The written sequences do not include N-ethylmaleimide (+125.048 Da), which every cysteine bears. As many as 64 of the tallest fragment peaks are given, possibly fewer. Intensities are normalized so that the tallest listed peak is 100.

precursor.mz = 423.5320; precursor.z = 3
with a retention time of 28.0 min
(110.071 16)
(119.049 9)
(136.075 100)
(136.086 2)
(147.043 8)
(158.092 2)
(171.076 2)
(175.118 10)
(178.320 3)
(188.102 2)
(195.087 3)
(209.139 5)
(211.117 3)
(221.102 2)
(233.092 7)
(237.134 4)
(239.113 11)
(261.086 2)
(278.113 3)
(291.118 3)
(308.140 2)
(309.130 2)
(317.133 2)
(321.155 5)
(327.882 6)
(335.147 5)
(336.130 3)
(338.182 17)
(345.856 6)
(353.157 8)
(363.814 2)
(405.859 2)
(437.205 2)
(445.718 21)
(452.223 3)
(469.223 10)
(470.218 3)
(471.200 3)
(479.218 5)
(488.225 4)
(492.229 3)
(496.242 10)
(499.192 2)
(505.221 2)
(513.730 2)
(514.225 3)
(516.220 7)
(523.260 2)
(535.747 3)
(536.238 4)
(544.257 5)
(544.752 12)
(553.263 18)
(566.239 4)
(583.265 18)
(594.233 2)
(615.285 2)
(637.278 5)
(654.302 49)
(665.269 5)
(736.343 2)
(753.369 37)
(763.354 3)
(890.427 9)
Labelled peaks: y1 +R = 175.118, y2 +Y = 338.182, y3 +M = 469.223, y4 +N = 583.265, y5 +A = 654.302, y6 +V = 753.369, y7 +H = 890.427, y7 2+ = 445.718, y8 2+ +T = 496.242, y9 2+ +N = 553.263, b2 +YN = 278.113, b4 +TH = 516.220, b5 +V = 615.285, y1-NH3 = 158.092, y2-NH3 = 321.155, y4-NH3 = 566.239, y5-NH3 = 637.278, y6-NH3 = 736.343, y7-NH3 2+ = 437.205, y9-H2O 2+ = 544.257, y9-NH3 2+ = 544.752, b2-NH3 = 261.086, b4-NH3 = 499.192, a4 = 488.225, int HV-CO = 209.139, int TH-CO = 211.117, int TH-H2O = 221.102, int HV = 237.134, int TH = 239.113, int NTH-H2O = 335.147, int NTH = 353.157, int NTHV = 452.223, imm(H) = 110.071, imm(Y) = 136.075
Peptide candidates:
- YNTHVANMYR | confident, 99%
Theoretical neutral mass: 1267.5768 Da
Intensity explained: 80%
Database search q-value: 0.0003
Stretches of unproven order: none

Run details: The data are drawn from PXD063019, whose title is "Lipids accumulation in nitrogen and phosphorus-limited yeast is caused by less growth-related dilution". Organisms in this study: Yarrowia lipolytica and Rhodotorula toruloides. Sample conditions: strain: IFO0880; material: cells; method: label-free data-dependent acquisition, Orbitrap Fusion Lumos. Protease used: trypsin. Fragmentation | HCD.